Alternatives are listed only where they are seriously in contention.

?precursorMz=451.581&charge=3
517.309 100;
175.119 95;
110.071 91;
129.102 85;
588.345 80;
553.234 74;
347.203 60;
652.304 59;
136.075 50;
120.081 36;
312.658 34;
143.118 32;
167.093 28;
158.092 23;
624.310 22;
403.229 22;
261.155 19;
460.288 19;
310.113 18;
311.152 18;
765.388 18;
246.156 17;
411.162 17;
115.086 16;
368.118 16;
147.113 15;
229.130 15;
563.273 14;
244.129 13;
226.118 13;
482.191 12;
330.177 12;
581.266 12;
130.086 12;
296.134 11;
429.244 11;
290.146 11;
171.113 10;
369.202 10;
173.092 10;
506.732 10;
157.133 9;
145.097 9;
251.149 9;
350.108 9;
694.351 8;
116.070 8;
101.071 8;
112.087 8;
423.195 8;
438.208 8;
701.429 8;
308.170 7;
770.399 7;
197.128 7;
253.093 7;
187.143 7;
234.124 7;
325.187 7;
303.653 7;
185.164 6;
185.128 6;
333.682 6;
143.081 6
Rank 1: AATH[Carbamidomethyl]DVLAGLTAR - 65%; or [Carbamidomethyl]-AATHDVLAGLTAR - 25%
The site of the modification is ambiguous.
Protein: RNA polymerase sigma factor RpoD (rpoD, P00579)
Neutral mass: 1351.721 Da
Explained peaks, taking the likeliest candidate: {"Imm-H": 110.071, "Imm-R-17": 112.087, "a2": 115.086, "b2": 143.081, "internal-GL-28": 143.118, "internal-AT-28": 145.097, "internal-LA-28": 157.133, "y1-17": 158.092, "internal-GL": 171.113, "internal-AT": 173.092, "y1": 175.119, "internal-LA": 185.128, "b3-18": 226.118, "y2-17": 229.130, "b3": 244.129, "y2": 246.156, "internal-TH[Carbamidomethyl]": 296.134, "internal-H[Carbamidomethyl]D": 310.113, "y3-17": 330.177, "y3": 347.203, "internal-TH[Carbamidomethyl]D": 411.162, "b4": 438.208, "y4": 460.288, "y5": 517.309, "b5": 553.234, "y6": 588.345, "a6": 624.310, "b6": 652.304, "y7": 701.429, "b7": 765.388}

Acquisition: Sample: Escherichia coli. Proteins were cut into peptides with trypsin. Which instrument and fragmentation? Q Exactive and HCD.